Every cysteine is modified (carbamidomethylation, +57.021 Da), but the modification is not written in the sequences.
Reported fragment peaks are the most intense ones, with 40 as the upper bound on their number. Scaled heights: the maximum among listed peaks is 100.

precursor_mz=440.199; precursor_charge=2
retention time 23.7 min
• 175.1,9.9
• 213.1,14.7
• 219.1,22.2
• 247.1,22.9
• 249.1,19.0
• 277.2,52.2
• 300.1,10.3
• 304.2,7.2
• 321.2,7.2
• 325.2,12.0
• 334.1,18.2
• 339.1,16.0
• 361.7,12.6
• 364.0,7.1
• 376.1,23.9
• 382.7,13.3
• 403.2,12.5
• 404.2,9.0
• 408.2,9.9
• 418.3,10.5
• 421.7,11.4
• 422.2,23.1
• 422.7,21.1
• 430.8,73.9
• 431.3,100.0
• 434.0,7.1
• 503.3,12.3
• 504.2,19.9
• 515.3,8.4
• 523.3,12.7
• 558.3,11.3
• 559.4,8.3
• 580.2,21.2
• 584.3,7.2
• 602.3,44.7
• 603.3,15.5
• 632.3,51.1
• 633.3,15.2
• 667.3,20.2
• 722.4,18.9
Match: DPSGFSNR, probability 99%
Modified residues: none
Chemical formula: C36H54N12O14
Explained intensity: 34%
Protein match: Calmodulin (AB1Y20_003861, A0AB34J7S2)
Protein's organism: Prymnesium parvum
Identified fragments: 431.3 [precursor-H2O 2+], 376.1 [y3], 580.2 [y5], 667.3 [y6], 504.2 [b5], 334.1 [y6 2+], 339.1 [b4-H2O], 213.1 [b2], 382.7 [y7 2+], 523.3 [y4], 300.1 [b3], 175.1 [y1]

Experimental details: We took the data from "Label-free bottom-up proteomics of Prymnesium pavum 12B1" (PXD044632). Sample source (organism): Prymnesium parvum. The sample: strain: 12B1; material: lyophilized cell pellet; extract: tryptic peptides (urea/SDS lysate). Digestion protease: trypsin. Fragmentation by CID; spectra measured on Orbitrap Fusion. Low-resolution MS/MS; allow 0.5 m/z on fragment masses.